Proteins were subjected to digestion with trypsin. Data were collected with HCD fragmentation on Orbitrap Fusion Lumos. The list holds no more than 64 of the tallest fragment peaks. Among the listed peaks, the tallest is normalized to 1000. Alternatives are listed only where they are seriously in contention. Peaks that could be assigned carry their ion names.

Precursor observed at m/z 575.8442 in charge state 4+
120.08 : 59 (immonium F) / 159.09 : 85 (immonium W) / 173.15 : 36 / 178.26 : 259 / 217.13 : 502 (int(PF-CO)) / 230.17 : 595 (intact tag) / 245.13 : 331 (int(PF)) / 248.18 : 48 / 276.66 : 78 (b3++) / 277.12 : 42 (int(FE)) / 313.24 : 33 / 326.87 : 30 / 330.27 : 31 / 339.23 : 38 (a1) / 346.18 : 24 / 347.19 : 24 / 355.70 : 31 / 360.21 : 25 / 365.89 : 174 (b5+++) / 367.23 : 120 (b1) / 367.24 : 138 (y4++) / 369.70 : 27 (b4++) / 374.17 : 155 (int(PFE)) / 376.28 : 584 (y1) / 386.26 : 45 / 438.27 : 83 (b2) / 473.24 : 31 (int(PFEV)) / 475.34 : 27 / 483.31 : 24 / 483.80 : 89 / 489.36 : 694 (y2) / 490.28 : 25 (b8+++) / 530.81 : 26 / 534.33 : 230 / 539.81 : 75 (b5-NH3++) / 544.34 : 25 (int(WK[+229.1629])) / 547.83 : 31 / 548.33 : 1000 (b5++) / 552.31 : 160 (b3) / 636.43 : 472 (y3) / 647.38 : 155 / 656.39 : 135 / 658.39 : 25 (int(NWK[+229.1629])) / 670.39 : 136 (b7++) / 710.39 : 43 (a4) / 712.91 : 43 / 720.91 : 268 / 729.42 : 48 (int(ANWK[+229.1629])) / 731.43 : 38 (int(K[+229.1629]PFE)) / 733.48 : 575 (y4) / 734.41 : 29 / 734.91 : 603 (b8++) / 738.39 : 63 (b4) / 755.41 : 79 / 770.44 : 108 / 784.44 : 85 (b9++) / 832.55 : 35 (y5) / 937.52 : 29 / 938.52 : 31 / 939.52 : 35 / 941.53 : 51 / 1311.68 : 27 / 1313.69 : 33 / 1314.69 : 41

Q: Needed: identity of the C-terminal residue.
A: K = lysine.

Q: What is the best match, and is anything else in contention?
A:
1. [+229.1629]-HANWK[+229.1629]PFEVPFLK[+229.1629]	99%

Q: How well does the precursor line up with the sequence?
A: Theory gives m/z 575.8435; the error is then +1.2 ppm.

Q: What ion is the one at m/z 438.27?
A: The m/z 438.27 peak is b2, meaning the first 2 residues (HA), charge 1+.

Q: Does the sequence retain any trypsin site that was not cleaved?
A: No.